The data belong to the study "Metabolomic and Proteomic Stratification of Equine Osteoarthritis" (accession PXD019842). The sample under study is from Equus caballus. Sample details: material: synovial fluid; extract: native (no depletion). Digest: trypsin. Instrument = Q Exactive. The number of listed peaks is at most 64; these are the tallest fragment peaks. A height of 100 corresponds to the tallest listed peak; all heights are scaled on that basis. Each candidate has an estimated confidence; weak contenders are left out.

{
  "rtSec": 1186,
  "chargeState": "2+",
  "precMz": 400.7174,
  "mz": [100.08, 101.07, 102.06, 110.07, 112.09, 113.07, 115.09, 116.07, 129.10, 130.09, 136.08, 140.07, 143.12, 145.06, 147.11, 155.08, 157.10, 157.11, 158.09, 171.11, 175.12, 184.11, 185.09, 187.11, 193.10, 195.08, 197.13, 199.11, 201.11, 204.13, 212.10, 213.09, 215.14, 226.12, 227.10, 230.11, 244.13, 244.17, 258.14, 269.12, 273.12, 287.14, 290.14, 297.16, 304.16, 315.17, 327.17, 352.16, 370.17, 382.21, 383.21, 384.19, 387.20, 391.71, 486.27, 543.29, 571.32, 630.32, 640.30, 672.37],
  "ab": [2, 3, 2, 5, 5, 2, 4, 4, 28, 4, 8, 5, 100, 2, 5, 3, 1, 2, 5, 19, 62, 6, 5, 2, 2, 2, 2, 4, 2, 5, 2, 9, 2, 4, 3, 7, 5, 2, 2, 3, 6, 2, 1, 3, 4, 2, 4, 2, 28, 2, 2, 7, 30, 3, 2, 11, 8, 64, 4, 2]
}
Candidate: (cam)-LSGVPDR
Confidence: 0.90
Alternative assignments: n/a
Mods: carbamidomethylation on the N-terminus | Error: +1.8 ppm | Share of listed intensity explained: 76% | Cleavages seen: 6 of 6 | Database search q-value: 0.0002 | Source protein: Immunoglobulin V-set domain-containing protein (A0A5F5PZ33) | Protein positions: 97-103 | Species: Equus caballus | Residues whose order the peaks leave open: none
Annotated peaks:
m/z 175.12: y_1
m/z 290.14: y_2
m/z 387.20: y_3
m/z 486.27: y_4
m/z 543.29: y_5
m/z 630.32: y_6
m/z 171.11: b_1
m/z 258.14: b_2
m/z 315.17: b_3
m/z 157.11: y_1-H2O
m/z 158.09: y_1-NH3
m/z 273.12: y_2-NH3
m/z 370.17: y_3-NH3
m/z 297.16: b_3-H2O
m/z 143.12: a_1
m/z 391.71: p-H2O^2+
m/z 129.10: internal-GV-CO
m/z 145.06: internal-SG
m/z 157.10: internal-GV
m/z 185.09: internal-PD-CO
m/z 197.13: internal-VP
m/z 213.09: internal-PD
m/z 226.12: internal-SGV-H2O
m/z 244.13: internal-SGV
m/z 112.09: immonium R-NH3